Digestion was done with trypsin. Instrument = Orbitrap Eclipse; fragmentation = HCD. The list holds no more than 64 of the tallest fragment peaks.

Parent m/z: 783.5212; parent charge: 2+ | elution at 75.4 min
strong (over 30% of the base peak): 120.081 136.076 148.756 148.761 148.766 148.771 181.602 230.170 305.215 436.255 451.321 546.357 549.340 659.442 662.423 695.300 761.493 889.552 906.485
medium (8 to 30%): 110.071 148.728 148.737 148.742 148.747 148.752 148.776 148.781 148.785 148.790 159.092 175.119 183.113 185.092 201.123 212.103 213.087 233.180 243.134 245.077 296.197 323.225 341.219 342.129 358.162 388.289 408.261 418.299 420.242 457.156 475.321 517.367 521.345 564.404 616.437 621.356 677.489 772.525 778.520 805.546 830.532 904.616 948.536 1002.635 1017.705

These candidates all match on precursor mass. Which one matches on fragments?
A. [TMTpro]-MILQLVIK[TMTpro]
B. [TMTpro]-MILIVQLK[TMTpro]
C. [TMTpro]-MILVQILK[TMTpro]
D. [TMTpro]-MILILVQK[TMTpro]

The peptide is [TMTpro]-MILVQILK[TMTpro] (C). Match counts for b and y ions: 8 for A, 8 for B, 12 for C and 6 for D.

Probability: 99%
Interpreted peaks: 305.215 -> intact tag; 341.219 -> int LVQ; 408.261 -> a_1; 436.255 -> b_1; 451.321 -> y_1; 521.345 -> a_2; 549.340 -> b_2; 564.404 -> y_2; 662.423 -> b_3; 677.489 -> y_3; 761.493 -> b_4; 805.546 -> y_4; 889.552 -> b_5; 904.616 -> y_5; 1002.635 -> b_6; 1017.705 -> y_6